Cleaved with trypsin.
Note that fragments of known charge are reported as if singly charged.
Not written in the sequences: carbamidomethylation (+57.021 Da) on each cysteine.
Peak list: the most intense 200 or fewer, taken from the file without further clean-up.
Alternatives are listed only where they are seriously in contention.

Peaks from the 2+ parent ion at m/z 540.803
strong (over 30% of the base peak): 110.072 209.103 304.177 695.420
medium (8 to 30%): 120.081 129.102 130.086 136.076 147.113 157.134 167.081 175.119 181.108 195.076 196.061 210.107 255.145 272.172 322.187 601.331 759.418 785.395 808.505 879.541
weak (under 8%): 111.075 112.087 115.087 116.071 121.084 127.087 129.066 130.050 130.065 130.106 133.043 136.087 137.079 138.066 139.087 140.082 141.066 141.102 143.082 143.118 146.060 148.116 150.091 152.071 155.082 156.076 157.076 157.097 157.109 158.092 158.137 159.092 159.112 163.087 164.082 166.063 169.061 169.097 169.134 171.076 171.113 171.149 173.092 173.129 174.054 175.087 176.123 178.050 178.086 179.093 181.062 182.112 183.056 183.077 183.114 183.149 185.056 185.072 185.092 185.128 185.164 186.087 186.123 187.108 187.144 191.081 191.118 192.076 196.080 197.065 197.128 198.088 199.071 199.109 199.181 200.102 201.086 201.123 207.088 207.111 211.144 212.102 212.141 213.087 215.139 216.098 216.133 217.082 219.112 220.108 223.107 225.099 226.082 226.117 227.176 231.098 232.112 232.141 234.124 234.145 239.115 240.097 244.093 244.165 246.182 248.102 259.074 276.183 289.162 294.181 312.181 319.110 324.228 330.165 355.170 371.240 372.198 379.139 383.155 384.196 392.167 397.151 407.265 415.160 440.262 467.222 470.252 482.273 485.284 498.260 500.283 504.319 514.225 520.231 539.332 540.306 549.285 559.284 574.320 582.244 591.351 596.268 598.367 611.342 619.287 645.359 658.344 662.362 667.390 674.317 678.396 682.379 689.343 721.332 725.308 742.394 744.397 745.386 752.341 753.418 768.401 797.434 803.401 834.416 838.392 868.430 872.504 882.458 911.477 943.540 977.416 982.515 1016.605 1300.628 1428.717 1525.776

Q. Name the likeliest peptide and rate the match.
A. HAIPIIM[+15.9949]GGR (0.99)

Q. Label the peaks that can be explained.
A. 209.103 = b2 | 695.420 = y7-CH4SO | 304.177 = b3-H2O | 110.072 = immonium H | 181.108 = a2 | 759.418 = y7 | 808.505 = y8-CH4SO | 175.119 = y1 | 322.187 = b3 | 879.541 = y9-CH4SO | 210.107 = b2 13C | 872.504 = y8 | 158.092 = y1-NH3 | 943.540 = y9 | 324.228 = internal IPI | 232.141 = y2 | 289.162 = y3 | 112.087 = immonium R-NH3 | 111.075 = immonium H 13C | 182.112 = a2 13C | 485.284 = y5-CH4SO | 598.367 = y6-CH4SO | 157.109 = y1-H2O | 549.285 = y5 | 372.198 = y4-CH4SO | 662.362 = y6 | 742.394 = y7-NH3 | 176.123 = y1 13C

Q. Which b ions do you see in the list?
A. b2 and b3.

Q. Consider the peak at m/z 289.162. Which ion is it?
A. The m/z 289.162 peak is y3, meaning the last 3 residues (GGR), charge 1+.

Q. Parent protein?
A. RNA helicase (LOC118265968, A0A9R0DPA6, Spodoptera frugiperda), residues 208 to 217 (shared; other genes: 1).